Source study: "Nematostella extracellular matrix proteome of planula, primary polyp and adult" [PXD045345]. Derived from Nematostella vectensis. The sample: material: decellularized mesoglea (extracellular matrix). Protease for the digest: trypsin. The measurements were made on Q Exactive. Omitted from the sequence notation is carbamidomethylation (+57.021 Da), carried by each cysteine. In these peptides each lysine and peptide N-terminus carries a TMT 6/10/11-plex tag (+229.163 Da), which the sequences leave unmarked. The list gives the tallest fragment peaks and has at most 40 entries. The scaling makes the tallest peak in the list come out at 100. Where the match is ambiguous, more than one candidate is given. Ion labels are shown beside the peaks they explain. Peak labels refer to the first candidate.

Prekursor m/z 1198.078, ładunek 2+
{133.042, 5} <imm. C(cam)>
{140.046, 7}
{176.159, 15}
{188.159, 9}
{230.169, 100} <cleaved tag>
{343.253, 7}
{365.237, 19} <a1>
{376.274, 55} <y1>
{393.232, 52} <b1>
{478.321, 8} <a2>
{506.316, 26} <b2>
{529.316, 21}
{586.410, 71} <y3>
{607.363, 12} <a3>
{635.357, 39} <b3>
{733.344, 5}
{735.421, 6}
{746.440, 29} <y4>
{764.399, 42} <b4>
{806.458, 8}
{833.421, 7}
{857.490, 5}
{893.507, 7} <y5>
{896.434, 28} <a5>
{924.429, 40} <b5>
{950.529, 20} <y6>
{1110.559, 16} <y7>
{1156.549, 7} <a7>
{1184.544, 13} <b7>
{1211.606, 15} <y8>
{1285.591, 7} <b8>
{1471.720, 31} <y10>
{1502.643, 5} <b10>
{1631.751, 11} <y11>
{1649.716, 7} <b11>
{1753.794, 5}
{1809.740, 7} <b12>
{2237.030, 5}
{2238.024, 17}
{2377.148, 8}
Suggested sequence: YLEECPYTCGFCPLK, 99%
Modified residues: only the fixed ones
Calculated mass: 2394.1464 Da
Matched intensity: 84%
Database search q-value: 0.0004
Source protein: ShKT domain-containing protein (NEMVEDRAFT_v1g198760, A7RLA1)
Organism: Nematostella vectensis
Order taken from the database: P6-Y7, P13-L14